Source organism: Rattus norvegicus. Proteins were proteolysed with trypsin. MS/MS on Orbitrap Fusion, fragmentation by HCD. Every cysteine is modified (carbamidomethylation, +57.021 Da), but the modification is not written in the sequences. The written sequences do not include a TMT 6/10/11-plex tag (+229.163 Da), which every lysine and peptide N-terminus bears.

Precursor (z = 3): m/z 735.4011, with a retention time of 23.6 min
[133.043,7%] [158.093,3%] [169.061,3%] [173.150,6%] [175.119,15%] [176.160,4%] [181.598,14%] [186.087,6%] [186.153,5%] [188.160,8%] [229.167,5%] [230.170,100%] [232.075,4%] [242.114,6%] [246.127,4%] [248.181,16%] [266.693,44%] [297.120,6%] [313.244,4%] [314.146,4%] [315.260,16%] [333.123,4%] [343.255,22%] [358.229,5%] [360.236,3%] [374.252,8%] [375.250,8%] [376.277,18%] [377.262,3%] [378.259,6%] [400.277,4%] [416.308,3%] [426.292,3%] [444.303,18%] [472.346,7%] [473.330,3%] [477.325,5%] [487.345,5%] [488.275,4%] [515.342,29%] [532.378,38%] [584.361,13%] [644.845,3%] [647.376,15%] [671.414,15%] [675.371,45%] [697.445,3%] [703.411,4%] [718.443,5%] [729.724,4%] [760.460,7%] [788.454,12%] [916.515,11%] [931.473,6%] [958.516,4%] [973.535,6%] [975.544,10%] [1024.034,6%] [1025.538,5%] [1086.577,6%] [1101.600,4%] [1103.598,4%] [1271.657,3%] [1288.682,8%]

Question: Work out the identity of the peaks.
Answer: 175.119 [y1 +R], 532.378 [y2 +K], 266.693 [y2(2+)], 718.443 [y4 +AD], 975.544 [y7 +GAE], 488.275 [y7(2+)], 1103.598 [y8 +Q], 1288.682 [y10 +GQ], 644.845 [y10(2+)], 931.473 [y15(2+)], 343.255 [b1 +L], 444.303 [b2 +T], 515.342 [b3 +A], 675.371 [b4 +C], 788.454 [b5 +L], 916.515 [b6 +Q], 973.535 [b7 +G], 1101.600 [b8 +Q], 158.093 [y1-NH3], 958.516 [y7-NH3], 1086.577 [y8-NH3], 1271.657 [y10-NH3], 426.292 [b2-H2O], 315.260 [a1], 416.308 [a2], 487.345 [a3], 647.376 [a4], 760.460 [a5], 729.724 [precursor-NH3(3+)], 186.087 [int. QG], 232.075 [int. AC], 314.146 [int. QGQ], 333.123 [int. TAC], 133.043 [imm. C(cam)], 230.170 [intact tag]

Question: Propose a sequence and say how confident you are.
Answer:
  LTACLQGQQGAEADKR (confidence 99%)

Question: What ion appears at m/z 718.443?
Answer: The peak at m/z 718.443 is y4: the last 4 residues (ADKR), charge 1+.

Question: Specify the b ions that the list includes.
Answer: b1, b2, b3, b4, b5, b6, b7 and b8.